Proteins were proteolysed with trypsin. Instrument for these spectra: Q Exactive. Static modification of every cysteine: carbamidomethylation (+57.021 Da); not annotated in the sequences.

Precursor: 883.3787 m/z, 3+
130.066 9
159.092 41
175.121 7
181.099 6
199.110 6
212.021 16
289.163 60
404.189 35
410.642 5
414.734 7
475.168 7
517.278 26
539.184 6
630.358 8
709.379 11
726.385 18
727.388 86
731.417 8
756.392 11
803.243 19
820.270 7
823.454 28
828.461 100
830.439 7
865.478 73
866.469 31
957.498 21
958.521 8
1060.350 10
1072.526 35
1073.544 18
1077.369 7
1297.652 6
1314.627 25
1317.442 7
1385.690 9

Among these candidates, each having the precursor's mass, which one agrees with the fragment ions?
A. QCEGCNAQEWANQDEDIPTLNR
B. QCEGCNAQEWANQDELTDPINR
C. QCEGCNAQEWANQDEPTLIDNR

Answer: C
How many b and y ions does each candidate match? 11 for A, 11 for B and 15 for C.

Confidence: almost certain
Ions assigned:
y1 175.121
y2 289.163
y3 404.189
y4 517.278
y5 630.358
y6 731.417
y7 828.461
y7 2+ 414.734
y8 957.498
y9 1072.526
y11 1314.627
y12 1385.690
b4 475.168
b7 820.270
b9 1077.369
b7-NH3 803.243
b9-NH3 1060.350
b11-NH3 1317.442
int(PT-H2O) 181.099
int(PT) 199.110
imm. W 159.092